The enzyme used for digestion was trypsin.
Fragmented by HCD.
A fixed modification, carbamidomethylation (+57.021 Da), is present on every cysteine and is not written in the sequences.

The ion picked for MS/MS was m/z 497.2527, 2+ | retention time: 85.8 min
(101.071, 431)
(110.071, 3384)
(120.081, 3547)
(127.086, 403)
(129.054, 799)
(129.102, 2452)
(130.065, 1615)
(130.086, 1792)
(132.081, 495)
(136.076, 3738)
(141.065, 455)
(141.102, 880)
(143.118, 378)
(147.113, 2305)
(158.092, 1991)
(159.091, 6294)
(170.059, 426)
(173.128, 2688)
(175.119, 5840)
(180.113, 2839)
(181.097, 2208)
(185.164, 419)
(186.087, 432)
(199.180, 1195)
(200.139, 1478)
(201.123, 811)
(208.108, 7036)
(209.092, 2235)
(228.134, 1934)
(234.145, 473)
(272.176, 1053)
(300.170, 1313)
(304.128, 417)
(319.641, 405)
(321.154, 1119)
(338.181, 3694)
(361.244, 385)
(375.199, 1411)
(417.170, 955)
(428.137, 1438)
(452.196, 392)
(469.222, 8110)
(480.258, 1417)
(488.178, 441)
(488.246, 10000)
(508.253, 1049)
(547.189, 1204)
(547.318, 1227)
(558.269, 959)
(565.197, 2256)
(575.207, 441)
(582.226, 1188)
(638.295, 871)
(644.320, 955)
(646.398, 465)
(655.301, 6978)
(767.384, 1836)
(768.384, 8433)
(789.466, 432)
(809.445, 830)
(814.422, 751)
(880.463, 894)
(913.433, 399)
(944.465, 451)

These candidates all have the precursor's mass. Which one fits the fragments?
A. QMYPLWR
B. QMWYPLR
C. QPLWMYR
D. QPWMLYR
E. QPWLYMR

C fits best. Count the b and y ions that match: 1 for A, 1 for B, 5 for C, 3 for D and 3 for E.

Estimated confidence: 99%
Fragment ions: 175.119 [y1 +R] | 338.181 [y2 +Y] | 469.222 [y3 +M] | 655.301 [y4 +W] | 768.384 [y5 +L] | 158.092 [y1-NH3] | 321.154 [y2-NH3] | 452.196 [y3-NH3] | 319.641 [y4-NH3(2+)] | 208.108 [b2-H2O] | 209.092 [b2-NH3] | 508.253 [b4-NH3] | 101.071 [a1] | 488.246 [parent-H2O(2+)] | 272.176 [int. LW-CO] | 300.170 [int. LW] | 136.076 [Imm-Y] | 159.091 [Imm-W]